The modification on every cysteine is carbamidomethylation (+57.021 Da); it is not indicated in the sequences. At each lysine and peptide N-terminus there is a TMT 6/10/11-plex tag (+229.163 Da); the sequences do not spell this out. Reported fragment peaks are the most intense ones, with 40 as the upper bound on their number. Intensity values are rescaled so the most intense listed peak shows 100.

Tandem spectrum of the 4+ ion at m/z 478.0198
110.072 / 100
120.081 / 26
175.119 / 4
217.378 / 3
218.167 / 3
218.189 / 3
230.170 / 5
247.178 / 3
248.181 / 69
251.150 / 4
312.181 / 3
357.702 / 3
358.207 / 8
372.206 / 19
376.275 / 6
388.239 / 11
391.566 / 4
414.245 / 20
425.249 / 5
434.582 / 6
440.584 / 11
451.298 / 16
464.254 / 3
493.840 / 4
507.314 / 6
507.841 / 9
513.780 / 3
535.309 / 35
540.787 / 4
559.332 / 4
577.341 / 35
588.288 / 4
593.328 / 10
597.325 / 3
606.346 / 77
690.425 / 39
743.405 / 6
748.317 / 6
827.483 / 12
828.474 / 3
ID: KVTNLFCFEHR
Confidence in the match: 0.99
Mods: only the fixed ones
Molecular formula: C81[13C]8H139N21[15N]2O21S
Monoisotopic mass: 1908.0446 Da
Precursor mass error: +2.9 ppm
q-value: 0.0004
Organism: Rattus norvegicus
Stretches of unproven order: K1-N4, F8-E9
Ion assignments: 110.072 = H immonium | 120.081 = F immonium | 451.298 = b4^2 | 507.841 = b5^2 | 748.317 = y5 | 230.170 = whole tag | 588.288 = y4 | 175.119 = y1 | 312.181 = y2

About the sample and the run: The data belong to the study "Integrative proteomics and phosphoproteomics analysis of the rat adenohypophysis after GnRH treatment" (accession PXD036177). Sample: Rattus norvegicus. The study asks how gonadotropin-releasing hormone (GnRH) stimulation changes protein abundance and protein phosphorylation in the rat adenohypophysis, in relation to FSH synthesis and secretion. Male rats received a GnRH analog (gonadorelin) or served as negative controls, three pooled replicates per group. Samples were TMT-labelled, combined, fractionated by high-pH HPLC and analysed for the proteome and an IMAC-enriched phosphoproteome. Recorded for this sample: material: adenohypophysis; multiplexed conditions: negative control and GnRH (gonadorelin) treated. The protein sample was treated with trypsin for digestion. The mass spectrometer used was Q Exactive HF, with HCD as the fragmentation method.